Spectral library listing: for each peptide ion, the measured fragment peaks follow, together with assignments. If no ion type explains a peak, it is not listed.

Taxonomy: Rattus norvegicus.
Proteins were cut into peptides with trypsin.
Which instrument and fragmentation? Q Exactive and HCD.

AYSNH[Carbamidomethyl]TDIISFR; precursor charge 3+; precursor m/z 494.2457
158.091/16.72 (y1-NH3+)
175.119/70.74 (y1+)
207.113/100.00 (a2+)
235.107/17.20 (b2+)
305.160/9.64 (y2-NH3+)
378.150/10.16 (int. SNH[Carbamidomethyl]-H2O)
396.161/9.25 (int. SNH[Carbamidomethyl])
409.220/44.48 (y3+)
514.265/11.27 (y8-H2O++)
522.304/29.72 (y4+)
523.278/15.34 (y8++)
615.301/9.80 (y10-NH3++)
623.811/29.31 (y10++)
635.382/19.05 (y5+)
750.420/29.31 (y6+)
846.334/8.94 (b7+)
851.462/40.32 (y7+)
Confidence: fairly high